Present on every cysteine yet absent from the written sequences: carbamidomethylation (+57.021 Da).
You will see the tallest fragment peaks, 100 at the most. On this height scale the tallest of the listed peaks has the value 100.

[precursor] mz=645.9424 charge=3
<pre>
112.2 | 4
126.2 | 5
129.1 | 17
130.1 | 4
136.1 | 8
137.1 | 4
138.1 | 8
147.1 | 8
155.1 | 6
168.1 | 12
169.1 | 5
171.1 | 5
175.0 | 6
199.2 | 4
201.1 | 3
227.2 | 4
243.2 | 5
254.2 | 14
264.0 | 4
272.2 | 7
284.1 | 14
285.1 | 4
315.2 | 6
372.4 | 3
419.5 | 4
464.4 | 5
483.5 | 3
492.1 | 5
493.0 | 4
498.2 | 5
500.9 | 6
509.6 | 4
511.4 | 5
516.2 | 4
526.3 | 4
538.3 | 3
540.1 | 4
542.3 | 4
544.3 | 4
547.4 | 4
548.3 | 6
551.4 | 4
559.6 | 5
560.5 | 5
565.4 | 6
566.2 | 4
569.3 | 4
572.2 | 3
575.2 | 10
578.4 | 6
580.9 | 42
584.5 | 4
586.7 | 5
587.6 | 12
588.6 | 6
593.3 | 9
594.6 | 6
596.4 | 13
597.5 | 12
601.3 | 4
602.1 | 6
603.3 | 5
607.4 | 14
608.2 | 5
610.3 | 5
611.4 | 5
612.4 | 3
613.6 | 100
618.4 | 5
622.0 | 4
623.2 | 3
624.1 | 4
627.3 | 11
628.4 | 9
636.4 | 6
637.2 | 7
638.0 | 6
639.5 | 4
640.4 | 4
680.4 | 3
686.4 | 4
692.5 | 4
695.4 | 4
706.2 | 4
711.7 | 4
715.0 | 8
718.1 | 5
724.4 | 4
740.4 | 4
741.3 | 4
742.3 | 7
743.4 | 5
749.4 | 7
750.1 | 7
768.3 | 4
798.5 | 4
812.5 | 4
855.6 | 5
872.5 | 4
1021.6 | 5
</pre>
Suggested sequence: GGKS[Phospho]GELEQEEERLS[Phospho]K
Certainty: confident
Mods: phosphorylation on S4 and phosphorylation on S15
Chemical formula: C72H124N22O36P2
Theoretical neutral mass: 1934.8024 Da
Precursor error: +1.5 ppm
Bond coverage: 3 of 15
From protein: Chromogranin-A (CHGA, P10645)
Protein positions: 319-334
Taxon: Homo sapiens
Neutral mass: 1934.805 Da
Order taken from the database: G2-E6, L7-S15
Labelled peaks: 129.1 [y1-H2O] | 147.1 [y1] | 498.2 [b6-H3PO4] | 596.4 [b6] | 613.6 [prec-H3PO4³⁺] | 627.3 [y15³⁺] | 740.4 [b8-H3PO4] | 872.5 [y7-H3PO4]

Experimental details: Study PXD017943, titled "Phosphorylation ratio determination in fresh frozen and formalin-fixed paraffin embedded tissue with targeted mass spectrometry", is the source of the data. Sample origin: Homo sapiens. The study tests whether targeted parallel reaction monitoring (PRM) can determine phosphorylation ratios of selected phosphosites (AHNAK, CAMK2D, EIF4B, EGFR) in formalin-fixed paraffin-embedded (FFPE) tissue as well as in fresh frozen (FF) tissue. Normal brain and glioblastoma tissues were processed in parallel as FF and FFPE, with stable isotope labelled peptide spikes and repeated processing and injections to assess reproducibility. The sample: material: fresh frozen brain tissue; clinical group: normal brain. Data acquired on Orbitrap Fusion Lumos. Fragment masses are of low resolution, good to about 0.5 m/z.